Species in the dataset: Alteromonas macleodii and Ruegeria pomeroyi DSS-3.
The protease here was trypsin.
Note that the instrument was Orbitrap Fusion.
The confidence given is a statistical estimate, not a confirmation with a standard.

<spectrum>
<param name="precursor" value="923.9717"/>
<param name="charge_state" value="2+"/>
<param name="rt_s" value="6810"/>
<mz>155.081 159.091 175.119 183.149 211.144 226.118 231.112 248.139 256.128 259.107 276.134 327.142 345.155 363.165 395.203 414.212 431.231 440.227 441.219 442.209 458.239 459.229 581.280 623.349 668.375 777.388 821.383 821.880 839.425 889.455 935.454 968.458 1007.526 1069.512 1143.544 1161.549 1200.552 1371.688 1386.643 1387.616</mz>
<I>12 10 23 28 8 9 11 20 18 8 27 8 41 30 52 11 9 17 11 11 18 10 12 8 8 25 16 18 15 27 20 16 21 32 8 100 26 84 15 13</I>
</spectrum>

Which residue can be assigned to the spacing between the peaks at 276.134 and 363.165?
With a residue mass of 87.032, serine (S) matches the gap of 87.031.

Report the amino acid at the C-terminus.
Arginine (R)

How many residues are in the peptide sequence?
Residues: 17.

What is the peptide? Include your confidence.
1. QFSLPIPEGTPGLDYGR [99%]

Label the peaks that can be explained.
1161.549 [y11] | 1371.688 [y13] | 395.203 [y3] | 345.155 [b3-H2O] | 363.165 [b3] | 183.149 [internal-LP-CO] | 276.134 [b2] | 777.388 [y7] | 175.119 [y1] | 935.454 [y9] | 248.139 [a2] | 458.239 [b4-H2O] | 256.128 [internal-GTP] | 581.280 [y11++] | 155.081 [internal-PG] | 211.144 [internal-LP] | 259.107 [b2-NH3] | 1143.544 [y11-H2O] | 668.375 [b6-H2O]
Likely also present: GFPGTWMTESESVVYR (2+, m/z 923.43): 623.349 [y5] | 839.425 [y7] | 1069.512 [y9] | 1200.552 [y10]